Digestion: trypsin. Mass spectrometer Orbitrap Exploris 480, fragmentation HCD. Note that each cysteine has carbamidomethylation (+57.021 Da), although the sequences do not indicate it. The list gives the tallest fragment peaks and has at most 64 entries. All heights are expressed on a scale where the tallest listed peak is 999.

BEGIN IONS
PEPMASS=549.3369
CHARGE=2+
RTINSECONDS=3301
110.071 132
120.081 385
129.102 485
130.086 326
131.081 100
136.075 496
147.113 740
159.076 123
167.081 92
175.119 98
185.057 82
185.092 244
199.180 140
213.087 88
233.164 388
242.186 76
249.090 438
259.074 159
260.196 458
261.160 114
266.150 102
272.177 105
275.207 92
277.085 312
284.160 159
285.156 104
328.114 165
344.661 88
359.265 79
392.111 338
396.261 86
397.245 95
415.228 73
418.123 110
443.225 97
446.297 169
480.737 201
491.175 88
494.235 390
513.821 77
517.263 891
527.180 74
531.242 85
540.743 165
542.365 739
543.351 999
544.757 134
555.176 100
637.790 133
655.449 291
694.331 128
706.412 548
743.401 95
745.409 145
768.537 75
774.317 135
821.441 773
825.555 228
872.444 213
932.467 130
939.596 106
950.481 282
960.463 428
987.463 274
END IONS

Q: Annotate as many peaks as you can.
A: 147.113 -> y1+ +K | 275.207 -> y2+ +K | 542.365 -> y5+ +PGI | 655.449 -> y6+ +I | 768.537 -> y7+ +L | 825.555 -> y8+ +G | 939.596 -> y9+ +N | 513.821 -> y10++ +S | 159.076 -> b2+ +AS | 443.225 -> b5+ +NGL | 129.102 -> y1-H2O+ | 130.086 -> y1-NH3+ | 131.081 -> a2+ | 415.228 -> a5+

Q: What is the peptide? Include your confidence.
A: ASNGLIPGIKK
Estimated confidence: secure

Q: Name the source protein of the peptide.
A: Small ribosomal subunit protein uS14 (rpsN, A0A6N2REK5, Bacteroides intestinalis), residues 86 to 96.

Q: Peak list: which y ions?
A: y1, y2, y5, y6, y7, y8, y9 and y10.

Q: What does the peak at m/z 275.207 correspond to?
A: Identity of m/z 275.207: y2+ - the last 2 residues (KK), charge 1+.

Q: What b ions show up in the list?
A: b2 and b5.